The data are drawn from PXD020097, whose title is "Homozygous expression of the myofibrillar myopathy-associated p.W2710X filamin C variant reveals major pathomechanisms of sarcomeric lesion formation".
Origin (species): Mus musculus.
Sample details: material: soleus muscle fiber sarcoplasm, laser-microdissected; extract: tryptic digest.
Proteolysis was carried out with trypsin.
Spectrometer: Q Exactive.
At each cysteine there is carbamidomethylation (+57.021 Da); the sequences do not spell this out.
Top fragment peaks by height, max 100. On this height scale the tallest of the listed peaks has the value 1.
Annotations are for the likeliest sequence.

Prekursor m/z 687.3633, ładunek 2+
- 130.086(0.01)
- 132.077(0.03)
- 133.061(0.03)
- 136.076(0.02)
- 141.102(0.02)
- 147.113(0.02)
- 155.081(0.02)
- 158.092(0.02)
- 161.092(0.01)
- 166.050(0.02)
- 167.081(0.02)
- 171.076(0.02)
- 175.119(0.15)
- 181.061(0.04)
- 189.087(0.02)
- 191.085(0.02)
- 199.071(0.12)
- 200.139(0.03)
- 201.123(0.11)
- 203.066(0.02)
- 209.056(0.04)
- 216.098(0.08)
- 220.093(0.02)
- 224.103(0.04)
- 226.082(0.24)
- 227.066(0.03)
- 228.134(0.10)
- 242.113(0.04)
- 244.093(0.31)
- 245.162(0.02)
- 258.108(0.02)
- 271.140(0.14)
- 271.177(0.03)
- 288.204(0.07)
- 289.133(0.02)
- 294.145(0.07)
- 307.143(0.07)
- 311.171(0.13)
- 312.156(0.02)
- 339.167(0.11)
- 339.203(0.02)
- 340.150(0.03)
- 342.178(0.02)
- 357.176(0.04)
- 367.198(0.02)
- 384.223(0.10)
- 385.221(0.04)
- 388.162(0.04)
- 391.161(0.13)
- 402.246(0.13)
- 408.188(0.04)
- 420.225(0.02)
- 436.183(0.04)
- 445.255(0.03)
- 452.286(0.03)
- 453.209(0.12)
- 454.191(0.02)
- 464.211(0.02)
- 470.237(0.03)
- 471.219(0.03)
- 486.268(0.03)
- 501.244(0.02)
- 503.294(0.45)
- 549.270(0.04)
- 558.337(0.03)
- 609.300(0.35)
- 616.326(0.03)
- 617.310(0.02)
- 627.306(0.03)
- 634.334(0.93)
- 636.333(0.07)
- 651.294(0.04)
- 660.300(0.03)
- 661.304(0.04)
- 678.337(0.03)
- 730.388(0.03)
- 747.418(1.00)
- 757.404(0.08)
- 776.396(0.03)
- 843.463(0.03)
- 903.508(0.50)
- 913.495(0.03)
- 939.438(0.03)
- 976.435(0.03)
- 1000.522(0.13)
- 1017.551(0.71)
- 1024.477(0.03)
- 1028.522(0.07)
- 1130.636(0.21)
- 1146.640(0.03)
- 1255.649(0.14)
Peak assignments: 175.119 [y_1] | 288.204 [y_2] | 402.246 [y_3] | 503.294 [y_4] | 634.334 [y_5] | 747.418 [y_6] | 903.508 [y_7] | 1017.551 [y_8] | 1130.636 [y_9] | 244.093 [b_2] | 357.176 [b_3] | 471.219 [b_4] | 627.306 [b_5] | 158.092 [y_1-NH3] | 271.177 [y_2-NH3] | 385.221 [y_3-NH3] | 486.268 [y_4-NH3] | 616.326 [y_5-H2O] | 617.310 [y_5-NH3] | 730.388 [y_6-NH3] | 1000.522 [y_8-NH3] | 226.082 [b_2-H2O] | 227.066 [b_2-NH3] | 339.167 [b_3-H2O] | 340.150 [b_3-NH3] | 453.209 [b_4-H2O] | 454.191 [b_4-NH3] | 609.300 [b_5-H2O] | 216.098 [a_2] | 200.139 [internal NL-CO] | 228.134 [internal NL] | 271.140 [internal NK[+27.9949]] | 342.178 [internal NLN] | 384.223 [internal LNK[+27.9949]]
Candidates, best first:
1. ENLNK[+27.9949]LMTNLR - 0.90
Molecular formula: C57H100N18O19S
Calculated mass: 1372.7133 Da
Share of listed intensity explained: 73%